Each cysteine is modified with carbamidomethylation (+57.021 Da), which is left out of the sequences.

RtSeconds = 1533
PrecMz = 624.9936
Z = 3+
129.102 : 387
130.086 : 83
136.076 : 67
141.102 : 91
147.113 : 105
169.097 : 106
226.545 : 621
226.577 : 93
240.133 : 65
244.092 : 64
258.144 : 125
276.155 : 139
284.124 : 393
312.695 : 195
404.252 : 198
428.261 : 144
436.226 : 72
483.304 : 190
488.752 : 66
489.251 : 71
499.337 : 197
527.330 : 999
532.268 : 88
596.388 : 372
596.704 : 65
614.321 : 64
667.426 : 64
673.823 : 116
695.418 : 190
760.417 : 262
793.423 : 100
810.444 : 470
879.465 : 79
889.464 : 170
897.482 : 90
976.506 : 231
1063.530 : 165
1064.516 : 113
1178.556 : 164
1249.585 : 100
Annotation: y1 (147.113), y2 (276.155), y3 (404.252), y6 (760.417), y7 (889.464), y8 (976.506), y8^2 (488.752), y9 (1063.530), y9^2 (532.268), y10 (1178.556), y11 (1249.585), y12^2 (673.823), b4 (428.261), b5 (527.330), b6^2 (312.695), b7 (695.418), b8 (810.444), b9 (897.482), y1-H2O (129.102), y1-NH3 (130.086), y2-H2O (258.144), y7-H2O^2 (436.226), b8-NH3 (793.423), b9-H2O (879.465), a5 (499.337), a7 (667.426), int. PA-CO (141.102), int. PA (169.097), int. DQ (244.092), int. PAD (284.124), y8^2 13C (489.251)
Possible sequences:
- GRITVPADSSEDQIKEK (confident)
Chemical formula: C78H133N23O30 | Cleavages seen: 11 of 16 | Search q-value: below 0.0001 | Source protein: Leucine--tRNA ligase (leuS, H9U9L7) | Species: Fervidobacterium pennivorans | Observed mass: 1871.959 Da | Order taken from the database: G1-T4, D12-I14

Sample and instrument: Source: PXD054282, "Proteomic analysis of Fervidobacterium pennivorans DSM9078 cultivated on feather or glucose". Derived from Fervidobacterium pennivorans DSM 9078. Experimental condition: strain: DSM 9078; genome: CP003260. For digestion, trypsin was used. Recorded on Orbitrap Exploris 480.